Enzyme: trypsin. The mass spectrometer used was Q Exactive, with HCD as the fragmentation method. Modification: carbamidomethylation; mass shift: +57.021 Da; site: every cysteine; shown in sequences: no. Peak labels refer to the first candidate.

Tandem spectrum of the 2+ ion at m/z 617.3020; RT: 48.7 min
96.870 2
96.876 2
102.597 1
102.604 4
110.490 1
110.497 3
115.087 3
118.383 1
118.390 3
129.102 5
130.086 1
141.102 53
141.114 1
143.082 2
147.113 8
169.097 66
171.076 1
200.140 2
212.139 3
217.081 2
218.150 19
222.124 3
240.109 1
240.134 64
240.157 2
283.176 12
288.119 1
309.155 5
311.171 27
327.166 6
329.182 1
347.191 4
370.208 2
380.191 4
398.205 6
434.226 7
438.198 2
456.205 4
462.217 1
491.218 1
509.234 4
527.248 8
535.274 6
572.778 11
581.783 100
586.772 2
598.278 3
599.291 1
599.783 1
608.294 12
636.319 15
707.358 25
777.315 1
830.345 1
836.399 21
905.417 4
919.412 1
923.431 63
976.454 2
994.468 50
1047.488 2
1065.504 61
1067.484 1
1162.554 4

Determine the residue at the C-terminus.
Lysine (K).

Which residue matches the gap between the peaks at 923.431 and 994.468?
The gap is 71.037, which matches alanine (A), residue mass 71.037.

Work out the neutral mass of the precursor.
By the relation M = (m/z − 1.00728) × 2, M is 1232.589 Da.

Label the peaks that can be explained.
ion	m/z
y1 +K	147.113
y2 +A	218.150
y3 +E	347.191
y4 +S	434.226
y5 +T	535.274
y6 +T	636.319
y7 +A	707.358
y8 +E	836.399
y9 +S	923.431
y9^2	462.217
y10 +A	994.468
y11 +A	1065.504
y12 +P	1162.554
y12^2	581.783
b2 +AP	169.097
b3 +A	240.134
b4 +A	311.171
b5 +S	398.205
b6 +E	527.248
b7 +A	598.278
y1-H2O	129.102
y1-NH3	130.086
y2-H2O	200.140
y3-H2O	329.182
y9-H2O	905.417
y10-H2O	976.454
y11-H2O	1047.488
y12-H2O^2	572.778
b3-H2O	222.124
b5-H2O	380.191
b6-H2O	509.234
a2	141.102
a3	212.139
a4	283.176
a5	370.208
prec-H2O^2	608.294
int(AA-CO)	115.087
int(AA)	143.082
int(SE)	217.081
int(ASE)	288.119
int(PAAS)	327.166
int(PAASE)	456.205

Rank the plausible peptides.
1. APAASEATTSEAK, 99%

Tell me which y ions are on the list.
y1, y2, y3, y4, y5, y6, y7, y8, y9, y10, y11 and y12.

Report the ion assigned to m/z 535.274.
The ion at m/z 535.274 is y5, corresponding to the last 5 residues (TSEAK), charge 1+.